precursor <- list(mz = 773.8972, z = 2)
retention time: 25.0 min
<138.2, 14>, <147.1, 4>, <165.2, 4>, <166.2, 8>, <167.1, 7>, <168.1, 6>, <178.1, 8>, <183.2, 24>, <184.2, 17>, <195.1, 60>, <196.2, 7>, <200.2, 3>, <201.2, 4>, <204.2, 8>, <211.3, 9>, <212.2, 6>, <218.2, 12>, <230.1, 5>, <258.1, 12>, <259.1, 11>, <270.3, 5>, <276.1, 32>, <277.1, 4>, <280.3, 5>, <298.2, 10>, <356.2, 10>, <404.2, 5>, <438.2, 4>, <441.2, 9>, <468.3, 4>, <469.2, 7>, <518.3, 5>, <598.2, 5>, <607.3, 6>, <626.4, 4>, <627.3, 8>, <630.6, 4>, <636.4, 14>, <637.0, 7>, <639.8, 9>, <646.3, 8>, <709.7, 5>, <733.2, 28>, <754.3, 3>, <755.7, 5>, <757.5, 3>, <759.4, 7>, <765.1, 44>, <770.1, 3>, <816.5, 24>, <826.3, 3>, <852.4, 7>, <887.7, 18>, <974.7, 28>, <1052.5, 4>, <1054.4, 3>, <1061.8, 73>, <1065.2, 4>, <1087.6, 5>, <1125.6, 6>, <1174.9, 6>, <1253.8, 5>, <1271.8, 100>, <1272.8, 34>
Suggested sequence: QM[+15.9949]PLSSAGLQNSVAK (0.99)
Mods: oxidation on M2; Mass error: -1.5 ppm; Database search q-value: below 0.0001; Neutral mass: 1545.780 Da; Residues the ladder does not order: Q1-M2, S12-V13
Annotation: y13+ = 1271.8, y11+ = 1061.8, precursor-H2O++ = 765.1, y13+ isotope = 1272.8, b2+ = 276.1, y10+ = 974.7, y8+ = 816.5, y9+ = 887.7, y13++ = 636.4, y2+ = 218.2, b2-H2O+ = 258.1, b3-NH3+ = 356.2, y6+ = 646.3, b4-NH3+ = 469.2, y7+ = 759.4, y12+ = 1174.9, b11-H2O+ = 1125.6, y4+ = 404.2, y5+ = 518.3, y13-H2O+ = 1253.8, y2-NH3+ = 201.2, y1+ = 147.1, b4-H2O+ = 468.3, y2-H2O+ = 200.2

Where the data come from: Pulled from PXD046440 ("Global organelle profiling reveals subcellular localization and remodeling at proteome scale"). Organisms in this study: Homo sapiens and Human coronavirus OC43. Sample conditions: strain: HEK293; material: cells. enzyme=trypsin. Precursors were fragmented using HCD; instrument: Orbitrap Fusion Lumos. The fragment scans are low resolution (about ±0.5 m/z).